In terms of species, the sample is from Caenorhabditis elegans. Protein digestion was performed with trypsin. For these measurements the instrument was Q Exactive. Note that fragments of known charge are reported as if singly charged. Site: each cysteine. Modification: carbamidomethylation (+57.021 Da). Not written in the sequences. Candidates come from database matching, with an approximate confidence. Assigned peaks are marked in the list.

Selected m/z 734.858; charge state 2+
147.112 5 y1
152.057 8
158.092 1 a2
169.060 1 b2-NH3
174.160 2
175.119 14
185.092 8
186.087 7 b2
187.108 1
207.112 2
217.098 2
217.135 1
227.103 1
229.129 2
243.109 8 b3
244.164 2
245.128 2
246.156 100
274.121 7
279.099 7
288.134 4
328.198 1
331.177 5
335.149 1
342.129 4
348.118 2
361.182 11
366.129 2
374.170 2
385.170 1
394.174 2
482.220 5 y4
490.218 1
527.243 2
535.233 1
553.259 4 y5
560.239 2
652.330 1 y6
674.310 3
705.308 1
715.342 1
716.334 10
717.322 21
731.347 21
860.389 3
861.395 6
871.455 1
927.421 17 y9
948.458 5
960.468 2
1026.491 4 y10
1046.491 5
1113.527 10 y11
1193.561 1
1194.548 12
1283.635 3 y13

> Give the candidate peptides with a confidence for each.
GQGLSVGSMVAGYDK [very high, 99%]

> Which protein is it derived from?
Proteasome subunit pbs-5 (pbs-5, Q9XUV0), residues 163 to 177.

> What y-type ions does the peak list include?
y1, y4, y5, y6, y9, y10, y11 and y13.